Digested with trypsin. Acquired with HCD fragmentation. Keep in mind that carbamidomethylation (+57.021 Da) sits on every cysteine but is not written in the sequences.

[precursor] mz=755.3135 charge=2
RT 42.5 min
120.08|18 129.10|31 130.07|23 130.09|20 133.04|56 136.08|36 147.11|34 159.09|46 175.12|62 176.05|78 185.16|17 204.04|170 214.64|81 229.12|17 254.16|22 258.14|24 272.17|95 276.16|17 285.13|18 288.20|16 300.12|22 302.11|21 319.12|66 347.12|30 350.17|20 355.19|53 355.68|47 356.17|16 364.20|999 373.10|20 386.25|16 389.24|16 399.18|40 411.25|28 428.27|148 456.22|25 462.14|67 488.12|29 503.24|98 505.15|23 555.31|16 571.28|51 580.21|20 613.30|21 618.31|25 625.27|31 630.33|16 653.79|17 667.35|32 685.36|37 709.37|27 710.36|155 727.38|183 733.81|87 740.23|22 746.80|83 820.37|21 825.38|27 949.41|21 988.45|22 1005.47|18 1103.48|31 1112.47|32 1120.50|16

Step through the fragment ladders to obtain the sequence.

The precursor at m/z 755.3135, charge 2+, has a neutral mass of 1508.612 Da.

The y ladder begins at 19.018 (water plus a proton) and is read from the C-terminus:
y1 175.12: +156.10 = R
y2 272.17: +97.05 = P
y3 428.27: +156.10 = R
y5 630.33: +202.06 = possibly A + M, or D + S
y6 727.38: +97.05 = P
y8 1005.47: +278.09 = possibly D + Y, or F + M, or M + M(+15.99)
y9 1120.50: +115.03 = D
What remains between the final y ion and the whole peptide (MH+)? 389.12 = a gap of unknown composition

Series: b; read from: N-terminus; start: a proton (1.007):
b1 204.04: +203.03 = C(+57.02) with the terminal +43.01
b3 505.15: +301.11 = possibly D + W

From b 204.04, y 1120.50 and the neutral mass: 186.09 = W

Reading, N- to C-terminus: (carb)-CWD[278.09 Da]P[202.06 Da]RPR (unresolved stretches are given as masses).

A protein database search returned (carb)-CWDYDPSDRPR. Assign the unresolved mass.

278.09: YD, 278.090 by calculation
202.06: SD, 202.059 by calculation
The whole peptide comes to 1508.610 Da, against 1508.612 measured.

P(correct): 99%
Matched peaks:
  175.12 y1
  272.17 y2
  428.27 y3
  630.33 y5
  727.38 y6
  364.20 y6 2+
  1005.47 y8
  503.24 y8 2+
  1120.50 y9
  653.79 y10 2+
  204.04 b1
  505.15 b3
  254.16 y2-H2O
  411.25 y3-NH3
  613.30 y5-NH3
  709.37 y6-H2O
  710.36 y6-NH3
  355.19 y6-H2O 2+
  355.68 y6-NH3 2+
  825.38 y7-NH3
  988.45 y8-NH3
  1103.48 y9-NH3
  176.05 a1
  746.80 precursor-NH3 2+
  300.12 int DPS
  302.11 int WD
  456.22 int PSDR
  580.21 int WDYD
  133.04 Imm-C(cam)
  136.08 Imm-Y
  159.09 Imm-W